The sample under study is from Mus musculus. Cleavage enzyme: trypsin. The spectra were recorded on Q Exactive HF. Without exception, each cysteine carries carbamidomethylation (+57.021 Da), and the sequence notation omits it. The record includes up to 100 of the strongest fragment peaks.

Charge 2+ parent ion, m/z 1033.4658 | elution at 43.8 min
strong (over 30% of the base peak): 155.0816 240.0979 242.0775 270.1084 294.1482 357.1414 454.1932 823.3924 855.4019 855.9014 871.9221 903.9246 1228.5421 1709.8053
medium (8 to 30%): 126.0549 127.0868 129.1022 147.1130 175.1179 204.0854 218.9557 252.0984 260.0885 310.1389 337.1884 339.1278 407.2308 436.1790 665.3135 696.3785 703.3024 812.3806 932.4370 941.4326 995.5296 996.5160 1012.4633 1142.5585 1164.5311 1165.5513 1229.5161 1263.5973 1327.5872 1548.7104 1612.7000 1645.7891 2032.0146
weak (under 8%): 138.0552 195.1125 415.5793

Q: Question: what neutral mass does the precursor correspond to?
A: The value is 2064.917 Da, the product of (m/z − 1.00728) and 2.

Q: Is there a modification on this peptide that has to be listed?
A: Yes. Mods: oxidation on M18.

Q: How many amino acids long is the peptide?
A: It has 19 residues.

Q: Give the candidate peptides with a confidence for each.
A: DSGPPPSTVSEAEFEEIM(+15.99)K - near certain, 99%

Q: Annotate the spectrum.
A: 903.92 -> y16++; 357.14 -> b4; 855.90 -> y15++ 13C; 871.92 -> y16-CH4SO++; 1709.81 -> y15; 1228.54 -> y10; 855.40 -> y15++; 294.15 -> y2; 242.08 -> b3-H2O; 155.08 -> int(GP); 454.19 -> b5; 127.09 -> int(GP-CO); 407.23 -> y3; 1645.79 -> y15-CH4SO; 1327.59 -> y11; 147.11 -> y1; 812.38 -> y6; 1012.46 -> y8; 932.44 -> y17++; 436.18 -> b5-H2O; 665.31 -> y5; 129.10 -> y1-H2O; 941.43 -> y7; 260.09 -> b3; 339.13 -> b4-H2O; 195.11 -> int(PP)